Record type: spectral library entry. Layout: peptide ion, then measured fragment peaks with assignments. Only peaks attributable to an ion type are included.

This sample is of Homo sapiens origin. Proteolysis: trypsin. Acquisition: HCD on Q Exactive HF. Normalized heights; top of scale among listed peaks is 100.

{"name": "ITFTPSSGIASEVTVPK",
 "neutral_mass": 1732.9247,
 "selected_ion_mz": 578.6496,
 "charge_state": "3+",
 "mz": [120.08, 129.10, 130.09, 147.11, 157.10, 159.08, 173.13, 183.11, 185.09, 187.14, 197.13, 201.12, 215.14, 217.08, 221.13, 226.15, 244.17, 249.12, 329.15, 343.23, 344.20, 417.20, 442.23, 444.28, 463.26, 513.26, 543.35, 672.40, 759.42, 773.38, 791.39, 830.46],
 "intensity": [26, 20, 6, 14, 6, 5, 5, 6, 6, 21, 7, 5, 18, 11, 14, 13, 100, 12, 10, 11, 9, 6, 13, 14, 12, 6, 20, 14, 39, 22, 24, 45],
 "annotation": ["imm F", "y1-H2O", "y1-NH3", "y1", "internal PS-CO", "internal AS", "internal VT-CO", "internal VT-H2O", "internal PS", "a2", "b2-H2O", "internal VT", "b2", "internal SE", "internal TF-CO", "y2-H2O", "y2", "internal TF", "internal PSSG", "y3", "b3-H2O", "internal SEVT", "internal PSSGI", "y4", "b4", "internal PSSGIA", "y5", "y6", "y7", "b8-H2O", "b8", "y8"]}
Confidence in the match: 99%

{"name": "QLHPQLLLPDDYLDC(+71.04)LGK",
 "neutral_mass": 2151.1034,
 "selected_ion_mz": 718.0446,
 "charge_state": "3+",
 "mz": [171.11, 185.09, 199.18, 204.13, 213.09, 226.12, 227.18, 293.66, 328.11, 359.20, 379.21, 452.28, 491.26, 604.32, 605.28, 606.29, 661.81, 699.39, 700.38, 802.49, 813.45, 830.48, 882.44, 926.55, 943.58, 997.46, 1112.49, 1209.54],
 "intensity": [13, 17, 31, 16, 30, 12, 10, 9, 58, 12, 30, 9, 41, 16, 57, 47, 11, 13, 31, 11, 16, 100, 30, 12, 52, 33, 58, 81],
 "annotation": ["internal LG", "internal PD-CO", "internal LL-CO", "y2", "internal PD", "internal PQ", "internal LL", "b5-H2O²⁺", "internal PDD", "b6²⁺", "b3", "internal PQLL", "y4", "b5", "y10²⁺", "y5", "y11²⁺", "b6-H2O", "b6-NH3", "a7", "b7-NH3", "b7", "y7", "b8-NH3", "b8", "y8", "y9", "y10"]}
Confidence in the match: 99%